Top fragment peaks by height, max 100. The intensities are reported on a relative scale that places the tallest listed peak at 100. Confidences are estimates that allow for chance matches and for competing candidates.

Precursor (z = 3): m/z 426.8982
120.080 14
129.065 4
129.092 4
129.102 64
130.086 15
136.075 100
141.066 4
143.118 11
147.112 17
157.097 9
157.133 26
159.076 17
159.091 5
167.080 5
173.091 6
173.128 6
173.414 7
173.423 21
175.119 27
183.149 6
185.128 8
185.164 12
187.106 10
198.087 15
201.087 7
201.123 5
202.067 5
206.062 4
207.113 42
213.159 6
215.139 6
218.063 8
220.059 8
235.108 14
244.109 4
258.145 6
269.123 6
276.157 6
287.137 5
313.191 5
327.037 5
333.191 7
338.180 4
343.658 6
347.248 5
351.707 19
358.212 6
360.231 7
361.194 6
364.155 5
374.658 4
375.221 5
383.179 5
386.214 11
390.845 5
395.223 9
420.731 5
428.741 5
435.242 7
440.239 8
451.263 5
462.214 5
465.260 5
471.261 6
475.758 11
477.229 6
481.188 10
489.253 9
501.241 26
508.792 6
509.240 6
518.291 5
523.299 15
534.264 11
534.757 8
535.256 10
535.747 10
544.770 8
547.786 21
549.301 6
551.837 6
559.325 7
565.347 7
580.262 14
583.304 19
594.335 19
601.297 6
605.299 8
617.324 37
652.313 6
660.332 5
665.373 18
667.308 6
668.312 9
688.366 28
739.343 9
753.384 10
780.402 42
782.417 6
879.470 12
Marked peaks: 147.112: y1 | 360.231: y3 | 523.299: y4 | 594.335: y5 | 665.373: y6 | 333.191: y6(2+) | 780.402: y7 | 879.470: y8 | 440.239: y8(2+) | 475.758: y9(2+) | 547.786: y11(2+) | 583.304: y12(2+) | 185.128: b2 | 129.102: y1-H2O | 130.086: y1-NH3 | 157.133: a2 | 258.145: internal-SAV | 287.137: internal-AGSA | 136.075: Y immonium
ID: LAGSAVDAAYGRK
ID confidence: near certain
Mods: none
Monoisotopic mass: 1277.6728 Da
Precursor error: -0.0 ppm
Bonds covered: 10 of 12
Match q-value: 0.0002
From protein: Stage 0 sporulation protein A homolog (WMQ36_24290, A0ABV1DCH4)
Taxon: Enterocloster hominis
Precursor neutral mass: 1277.673 Da

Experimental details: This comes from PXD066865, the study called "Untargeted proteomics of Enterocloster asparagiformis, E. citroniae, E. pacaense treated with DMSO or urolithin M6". Sample conditions: material: cell lysate; treatment: vehicle (DMSO); time: 4 h. The peptides come from proteins digested with trypsin. What were the spectra measured on? Orbitrap Fusion.